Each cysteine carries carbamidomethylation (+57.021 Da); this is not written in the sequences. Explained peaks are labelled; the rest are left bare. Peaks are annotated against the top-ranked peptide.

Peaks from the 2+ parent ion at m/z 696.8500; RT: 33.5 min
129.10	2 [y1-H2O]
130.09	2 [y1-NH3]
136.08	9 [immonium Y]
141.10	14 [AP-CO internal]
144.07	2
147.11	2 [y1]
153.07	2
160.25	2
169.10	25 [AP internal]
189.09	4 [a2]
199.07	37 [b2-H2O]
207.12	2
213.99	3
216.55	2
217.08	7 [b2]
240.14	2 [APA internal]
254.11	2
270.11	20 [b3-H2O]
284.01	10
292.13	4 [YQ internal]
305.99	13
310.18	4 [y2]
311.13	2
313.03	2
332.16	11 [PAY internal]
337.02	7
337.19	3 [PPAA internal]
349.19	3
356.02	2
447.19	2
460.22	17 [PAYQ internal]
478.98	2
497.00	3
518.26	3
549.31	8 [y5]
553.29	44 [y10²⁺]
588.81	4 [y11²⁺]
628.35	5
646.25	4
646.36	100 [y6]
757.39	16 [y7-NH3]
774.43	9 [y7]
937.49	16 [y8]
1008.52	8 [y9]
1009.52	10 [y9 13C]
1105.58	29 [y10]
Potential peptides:
- N[+0.9840]TAPAYQPPAAYK | 0.99
Modifications: deamidation on N1
Molecular formula: C64H93N15O20
Calculated mass: 1391.6721 Da
Intensity explained: 85%
Organism: Homo sapiens
Neutral mass: 1391.685 Da
Order taken from the database: N1-T2, P9-A11

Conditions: The biological source of the sample is Homo sapiens. Dissociation method: HCD.